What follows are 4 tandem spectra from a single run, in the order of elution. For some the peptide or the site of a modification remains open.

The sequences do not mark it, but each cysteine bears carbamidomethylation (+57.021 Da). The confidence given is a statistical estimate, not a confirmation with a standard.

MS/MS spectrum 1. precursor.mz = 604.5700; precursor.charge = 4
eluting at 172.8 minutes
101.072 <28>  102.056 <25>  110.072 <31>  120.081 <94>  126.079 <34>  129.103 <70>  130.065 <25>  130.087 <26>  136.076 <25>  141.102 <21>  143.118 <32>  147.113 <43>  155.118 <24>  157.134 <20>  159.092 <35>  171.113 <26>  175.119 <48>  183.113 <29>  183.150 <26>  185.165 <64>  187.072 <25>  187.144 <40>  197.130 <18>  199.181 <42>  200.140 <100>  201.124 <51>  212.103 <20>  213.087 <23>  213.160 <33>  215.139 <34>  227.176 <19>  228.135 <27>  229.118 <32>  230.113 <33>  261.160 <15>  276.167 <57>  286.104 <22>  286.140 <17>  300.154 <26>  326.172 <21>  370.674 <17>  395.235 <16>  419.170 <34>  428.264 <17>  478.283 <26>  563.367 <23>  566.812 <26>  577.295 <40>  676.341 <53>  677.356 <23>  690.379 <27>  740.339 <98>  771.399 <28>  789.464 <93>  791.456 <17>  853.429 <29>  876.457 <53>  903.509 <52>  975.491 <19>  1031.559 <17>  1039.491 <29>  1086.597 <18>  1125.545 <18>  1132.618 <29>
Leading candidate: EPLRM(ox)DLADLLTQNPELFRK, 90%
Calculated mass: 2414.2628 Da; Matched intensity: 37%; From protein: Ubiquitin/ISG15-conjugating enzyme E2 L6 (UBE2L6, O14933)
Peak annotations:
m/z 101.072: immonium Q
m/z 102.056: a1
m/z 120.081: immonium F
m/z 129.103: y1-H2O
m/z 130.087: y1-NH3
m/z 147.113: y1
m/z 300.154: internal-DLA
m/z 370.674: b6-H2O 2+
m/z 395.235: y6 2+
m/z 419.170: internal-RM(ox)D
m/z 478.283: b4-H2O
m/z 563.367: y4
m/z 566.812: y9 2+
m/z 740.339: b6-H2O
m/z 789.464: y6
m/z 853.429: b7-H2O
m/z 903.509: y7
m/z 1031.559: y8
m/z 1039.491: b9-H2O
m/z 1132.618: y9

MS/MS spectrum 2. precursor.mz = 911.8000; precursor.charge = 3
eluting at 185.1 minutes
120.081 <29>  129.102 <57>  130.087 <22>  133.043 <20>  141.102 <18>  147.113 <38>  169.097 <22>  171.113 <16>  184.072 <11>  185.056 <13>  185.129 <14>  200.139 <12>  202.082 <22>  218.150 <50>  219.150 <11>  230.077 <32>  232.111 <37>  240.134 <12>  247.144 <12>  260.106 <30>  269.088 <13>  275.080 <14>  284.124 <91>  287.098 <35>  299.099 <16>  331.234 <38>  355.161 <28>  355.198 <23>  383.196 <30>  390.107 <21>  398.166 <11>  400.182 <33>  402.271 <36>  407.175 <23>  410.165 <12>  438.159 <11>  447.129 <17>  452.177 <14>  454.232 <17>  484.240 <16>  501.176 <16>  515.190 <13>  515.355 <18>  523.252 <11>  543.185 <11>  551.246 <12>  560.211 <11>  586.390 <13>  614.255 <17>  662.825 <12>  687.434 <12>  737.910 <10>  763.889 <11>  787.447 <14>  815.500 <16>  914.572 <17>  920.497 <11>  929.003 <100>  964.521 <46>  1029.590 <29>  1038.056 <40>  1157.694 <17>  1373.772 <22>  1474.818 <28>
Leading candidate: LGN(deam)NCVFAPADVTSEKDVQTALALAK, 60%; alternatively LGNN(deam)CVFAPADVTSEKDVQTALALAK, 40%
From protein: 3-hydroxyacyl-CoA dehydrogenase type-2 (HSD17B10, Q99714)
Peak annotations, assuming the first:
m/z 120.081: immonium F
m/z 129.102: y1-H2O
m/z 130.087: y1-NH3
m/z 133.043: immonium C(cam)
m/z 141.102: internal-AP-CO
m/z 147.113: y1
m/z 169.097: internal-AP
m/z 171.113: b2
m/z 185.129: internal-AL
m/z 200.139: y2-H2O
m/z 202.082: internal-N(deam)N-CO
m/z 218.150: y2
m/z 219.150: internal-VF-CO
m/z 230.077: internal-N(deam)N
m/z 232.111: internal-CV-CO
m/z 240.134: internal-APA
m/z 247.144: internal-VF
m/z 260.106: internal-CV
m/z 275.080: internal-NC
m/z 284.124: internal-PAD
m/z 287.098: internal-GN(deam)N
m/z 331.234: y3
m/z 355.161: internal-APAD
m/z 383.196: internal-PADV
m/z 390.107: internal-N(deam)NC
m/z 400.182: b4
m/z 402.271: y4
m/z 407.175: internal-CVF
m/z 447.129: internal-GN(deam)NC
m/z 484.240: internal-PADVT
m/z 515.355: y5
m/z 543.185: b5-NH3
m/z 560.211: b5
m/z 586.390: y6
m/z 687.434: y7
m/z 737.910: y14 2+
m/z 787.447: y15 2+
m/z 815.500: y8
m/z 914.572: y9
m/z 920.497: y18-NH3 2+
m/z 929.003: y18 2+
m/z 964.521: y19 2+
m/z 1029.590: y10
m/z 1038.056: y20 2+
m/z 1157.694: y11
m/z 1373.772: y13
m/z 1474.818: y14

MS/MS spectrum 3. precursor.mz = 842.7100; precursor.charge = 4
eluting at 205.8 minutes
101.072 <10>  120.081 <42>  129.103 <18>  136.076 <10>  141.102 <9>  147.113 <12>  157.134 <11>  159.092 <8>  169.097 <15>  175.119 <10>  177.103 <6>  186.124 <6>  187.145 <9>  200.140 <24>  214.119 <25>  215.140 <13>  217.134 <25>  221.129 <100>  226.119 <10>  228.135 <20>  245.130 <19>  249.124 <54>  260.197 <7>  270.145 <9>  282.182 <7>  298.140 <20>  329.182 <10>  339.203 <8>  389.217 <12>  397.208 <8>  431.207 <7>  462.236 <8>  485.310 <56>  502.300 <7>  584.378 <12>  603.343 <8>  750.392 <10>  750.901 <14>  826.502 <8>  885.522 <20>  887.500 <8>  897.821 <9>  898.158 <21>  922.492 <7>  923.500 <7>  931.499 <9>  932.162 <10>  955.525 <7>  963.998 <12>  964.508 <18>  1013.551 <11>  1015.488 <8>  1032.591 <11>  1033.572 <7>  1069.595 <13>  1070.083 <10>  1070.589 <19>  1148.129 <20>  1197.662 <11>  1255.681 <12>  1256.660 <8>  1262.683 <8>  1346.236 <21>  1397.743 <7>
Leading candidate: TFVNITPAEVGVLVGKDRSSFYVNGLTLGGQK at M+1, 90%
Calculated mass: 3365.7983 Da; Matched intensity: 53%; From protein: Profilin-1 (PFN1, P07737)
Peak annotations:
m/z 101.072: immonium Q
m/z 120.081: immonium F
m/z 129.103: y1-H2O
m/z 136.076: immonium Y
m/z 147.113: y1
m/z 221.129: a2
m/z 228.135: internal-LGG
m/z 249.124: b2
m/z 270.145: internal-TPA
m/z 298.140: internal-PAE
m/z 329.182: internal-NIT
m/z 389.217: y4
m/z 397.208: internal-PAEV
m/z 462.236: b4
m/z 502.300: y5
m/z 603.343: y6
m/z 887.500: y9
m/z 897.821: y26 3+
m/z 898.158: y26 3+ iso1
m/z 931.499: y27 3+
m/z 963.998: y18 2+
m/z 964.508: y18 2+ iso1
m/z 1070.083: y20 2+
m/z 1070.589: y20 2+ iso1
m/z 1148.129: y22 2+
m/z 1197.662: y23 2+
m/z 1346.236: y26 2+

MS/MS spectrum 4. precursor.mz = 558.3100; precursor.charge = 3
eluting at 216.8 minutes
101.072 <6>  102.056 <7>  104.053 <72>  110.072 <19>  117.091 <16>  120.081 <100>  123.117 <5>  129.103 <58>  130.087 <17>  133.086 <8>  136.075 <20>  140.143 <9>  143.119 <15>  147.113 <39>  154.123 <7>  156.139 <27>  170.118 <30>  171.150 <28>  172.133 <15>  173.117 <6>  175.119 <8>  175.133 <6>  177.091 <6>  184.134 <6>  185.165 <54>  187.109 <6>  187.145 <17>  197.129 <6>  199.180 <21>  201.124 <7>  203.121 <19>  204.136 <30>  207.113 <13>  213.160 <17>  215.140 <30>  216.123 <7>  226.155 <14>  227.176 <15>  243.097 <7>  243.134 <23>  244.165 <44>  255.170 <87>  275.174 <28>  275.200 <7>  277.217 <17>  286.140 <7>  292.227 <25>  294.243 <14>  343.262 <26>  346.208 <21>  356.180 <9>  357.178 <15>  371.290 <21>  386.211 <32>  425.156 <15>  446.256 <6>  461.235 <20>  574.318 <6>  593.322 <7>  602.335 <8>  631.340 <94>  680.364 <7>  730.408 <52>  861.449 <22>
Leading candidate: (ac)-KQMRILMVGLDAAGK, 90%
Calculated mass: 1671.9164 Da; Matched intensity: 36%
Peak annotations:
m/z 101.072: immonium Q
m/z 104.053: immonium M
m/z 129.103: y1-H2O
m/z 130.087: y1-NH3
m/z 143.119: a1
m/z 147.113: y1
m/z 187.109: y2-NH3
m/z 204.136: y2
m/z 275.174: y3
m/z 286.140: internal-GLD
m/z 346.208: y4
m/z 357.178: internal-GLDA
m/z 461.235: y5
m/z 574.318: y6
m/z 631.340: y7
m/z 730.408: y8
m/z 861.449: y9

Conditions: Sample source (organism): Homo sapiens. Recorded for this sample: material: peripheral blood mononuclear cells; treatment: inflammatory stimulation; extract: cytoplasmic protein fraction; method: Q Exactive, shotgun LC-MS/MS. Proteolytic enzyme: trypsin. Fragment ions were generated by HCD.